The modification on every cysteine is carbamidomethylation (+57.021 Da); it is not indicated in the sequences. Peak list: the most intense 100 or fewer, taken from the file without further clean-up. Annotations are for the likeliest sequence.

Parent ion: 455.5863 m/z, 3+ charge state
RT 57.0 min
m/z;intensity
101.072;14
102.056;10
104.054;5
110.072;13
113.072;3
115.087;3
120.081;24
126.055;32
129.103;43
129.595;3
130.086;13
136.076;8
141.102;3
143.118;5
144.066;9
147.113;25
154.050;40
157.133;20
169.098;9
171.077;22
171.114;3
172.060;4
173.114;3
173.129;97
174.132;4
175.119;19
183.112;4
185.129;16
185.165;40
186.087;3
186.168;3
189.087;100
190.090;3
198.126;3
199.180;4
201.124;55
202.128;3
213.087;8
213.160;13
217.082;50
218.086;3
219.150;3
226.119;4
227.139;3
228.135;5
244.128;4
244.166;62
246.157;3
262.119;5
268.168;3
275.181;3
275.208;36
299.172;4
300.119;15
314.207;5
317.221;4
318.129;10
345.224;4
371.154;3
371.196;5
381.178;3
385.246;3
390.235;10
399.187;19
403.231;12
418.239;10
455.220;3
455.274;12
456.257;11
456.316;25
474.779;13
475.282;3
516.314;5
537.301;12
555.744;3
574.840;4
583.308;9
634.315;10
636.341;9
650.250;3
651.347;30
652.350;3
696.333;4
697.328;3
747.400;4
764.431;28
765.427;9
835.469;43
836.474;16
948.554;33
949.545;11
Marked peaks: 102.056 = immonium E; 120.081 = immonium F; 129.103 = y_1-H2O+; 129.595 = y_2-NH3++; 130.086 = y_1-NH3+; 147.113 = y_1+; 157.133 = internal IA-CO; 173.129 = internal TV-CO; 174.132 = internal TV-CO 13C; 183.112 = internal TV-H2O; 185.129 = internal IA; 185.165 = internal VI-CO; 186.168 = internal VI-CO 13C; 189.087 = a_2+; 190.090 = a_2+ 13C; 201.124 = internal TV; 202.128 = internal TV 13C; 213.160 = internal VI; 217.082 = b_2+; 218.086 = b_2+ 13C; 228.135 = internal LN; 244.128 = internal DK; 262.119 = internal NF; 275.208 = y_2+; 299.172 = internal ALN; 300.119 = b_3-H2O+; 314.207 = internal TVI; 318.129 = b_3+; 385.246 = internal TVIA; 390.235 = y_3+; 399.187 = b_4-H2O+; 418.239 = y_7++; 474.779 = y_8++; 475.282 = y_8++ 13C; 537.301 = y_4+; 574.840 = y_10++; 583.308 = b_6-H2O+; 634.315 = y_5-NH3+; 651.347 = y_5+; 652.350 = y_5+ 13C; 747.400 = y_6-NH3+; 764.431 = y_6+; 765.427 = y_6+ 13C; 835.469 = y_7+; 836.474 = y_7+ 13C; 948.554 = y_8+
Best hit: SETVIALNFDKK - 0.99
Modified residues: none
Molecular formula: C61H101N15O20
Calculated mass: 1363.7347 Da
Error: +1.7 ppm
Intensity explained: 68%
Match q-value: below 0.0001
Source protein: Phosphoenolpyruvate carboxykinase (ATP) (pckA, A1B5Z2)
Residues: 174-185
Protein's organism: Paracoccus denitrificans
Observed mass: 1363.737 Da

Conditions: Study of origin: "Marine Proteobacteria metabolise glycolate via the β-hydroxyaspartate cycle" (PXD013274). Origin (species): Paracoccus denitrificans PD1222. Sample details: strain: PD1222; material: cells; time: mid-exponential phase; extract: SDS lysate, tryptic peptides (SP3). The peptides result from digestion with trypsin. The mass spectrometer used for acquisition was Q Exactive.